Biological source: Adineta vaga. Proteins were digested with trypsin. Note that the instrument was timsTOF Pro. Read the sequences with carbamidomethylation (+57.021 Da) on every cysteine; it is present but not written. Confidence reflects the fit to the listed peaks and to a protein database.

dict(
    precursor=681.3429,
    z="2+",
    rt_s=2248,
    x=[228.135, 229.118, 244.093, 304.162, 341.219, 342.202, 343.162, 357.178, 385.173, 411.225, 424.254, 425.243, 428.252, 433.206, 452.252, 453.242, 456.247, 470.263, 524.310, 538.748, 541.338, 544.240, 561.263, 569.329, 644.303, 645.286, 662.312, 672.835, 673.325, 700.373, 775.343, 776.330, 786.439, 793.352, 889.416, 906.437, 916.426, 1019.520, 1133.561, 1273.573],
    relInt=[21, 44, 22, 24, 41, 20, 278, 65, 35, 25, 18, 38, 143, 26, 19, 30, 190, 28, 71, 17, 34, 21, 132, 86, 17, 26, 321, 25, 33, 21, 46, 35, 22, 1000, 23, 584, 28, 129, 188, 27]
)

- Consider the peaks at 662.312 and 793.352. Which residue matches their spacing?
  Observed 131.040, residue mass 131.040, matched to methionine (M).

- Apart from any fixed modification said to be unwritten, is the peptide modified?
  No.

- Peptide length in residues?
  A total of 11 residues.

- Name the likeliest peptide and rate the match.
  VENLIMTQEER
Match probability: 99%

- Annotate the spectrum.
  304.162 y_2 +ER, 433.206 y_3 +E, 561.263 y_4 +Q, 662.312 y_5 +T, 793.352 y_6 +M, 906.437 y_7 +I, 1019.520 y_8 +L, 1133.561 y_9 +N, 229.118 b_2 +VE, 343.162 b_3 +N, 456.247 b_4 +L, 569.329 b_5 +I, 700.373 b_6 +M, 544.240 y_4-NH3, 644.303 y_5-H2O, 645.286 y_5-NH3, 775.343 y_6-H2O, 776.330 y_6-NH3, 889.416 y_7-NH3, 428.252 a_4, 541.338 a_5, 672.835 prec-NH3++, 228.135 int NL, 244.093 int EN, 341.219 int NLI, 357.178 int ENL, 470.263 int ENLI

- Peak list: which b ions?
  b2, b3, b4, b5 and b6.

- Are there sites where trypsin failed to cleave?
  No, none.

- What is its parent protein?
  Phosphatidylinositol transfer protein N-terminal domain-containing protein (EDS130_LOCUS7141, A0A813W5F1, Adineta ricciae), residues 211 to 221 (other genes whose proteins hold it: 8).